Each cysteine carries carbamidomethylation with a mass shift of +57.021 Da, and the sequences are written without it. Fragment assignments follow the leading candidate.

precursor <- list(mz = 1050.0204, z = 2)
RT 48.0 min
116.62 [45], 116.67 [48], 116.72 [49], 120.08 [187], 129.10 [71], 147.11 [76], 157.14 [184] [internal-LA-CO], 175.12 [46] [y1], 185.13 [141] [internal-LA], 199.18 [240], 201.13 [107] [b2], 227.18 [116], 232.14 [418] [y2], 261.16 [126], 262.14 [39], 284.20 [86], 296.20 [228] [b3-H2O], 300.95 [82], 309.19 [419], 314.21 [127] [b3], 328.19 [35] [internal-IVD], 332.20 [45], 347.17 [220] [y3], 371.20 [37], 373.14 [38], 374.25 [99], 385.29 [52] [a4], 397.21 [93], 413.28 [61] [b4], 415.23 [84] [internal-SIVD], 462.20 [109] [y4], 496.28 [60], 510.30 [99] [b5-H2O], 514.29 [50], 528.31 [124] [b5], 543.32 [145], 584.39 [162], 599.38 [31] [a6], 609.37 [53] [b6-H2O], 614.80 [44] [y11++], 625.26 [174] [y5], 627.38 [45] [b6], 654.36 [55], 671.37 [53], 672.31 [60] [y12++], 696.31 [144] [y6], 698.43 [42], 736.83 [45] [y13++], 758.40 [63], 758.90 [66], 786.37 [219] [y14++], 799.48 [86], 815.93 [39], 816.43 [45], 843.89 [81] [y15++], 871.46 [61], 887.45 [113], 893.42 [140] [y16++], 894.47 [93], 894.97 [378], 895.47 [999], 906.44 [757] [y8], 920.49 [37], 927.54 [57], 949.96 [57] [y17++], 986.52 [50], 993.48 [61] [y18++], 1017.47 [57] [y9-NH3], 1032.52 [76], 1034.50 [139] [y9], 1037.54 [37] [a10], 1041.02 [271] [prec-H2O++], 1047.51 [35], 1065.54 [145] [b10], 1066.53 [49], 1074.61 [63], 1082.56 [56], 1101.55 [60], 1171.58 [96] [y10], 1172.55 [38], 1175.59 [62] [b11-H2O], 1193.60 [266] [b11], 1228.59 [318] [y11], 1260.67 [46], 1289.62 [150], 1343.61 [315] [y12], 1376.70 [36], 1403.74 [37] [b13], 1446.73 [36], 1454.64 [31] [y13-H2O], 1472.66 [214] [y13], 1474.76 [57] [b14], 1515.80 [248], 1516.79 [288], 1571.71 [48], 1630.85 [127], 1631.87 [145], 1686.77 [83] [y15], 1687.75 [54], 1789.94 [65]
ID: LSIVDVEN(deam)GHQPLAYDDGR, confident, 99%
Mods: deamidation on N8
Calculated monoisotopic mass: 2097.9967 Da
Mass error: +14.1 ppm
Bonds covered: 17 of 18
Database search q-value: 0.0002
Protein: asparagine synthase (glutamine-hydrolyzing) (asnB, A0A1D2LRT6)
Organism: Brochothrix thermosphacta

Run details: Protease used: trypsin. The fragmentation method was HCD, and the measurements were made on Q Exactive HF-X.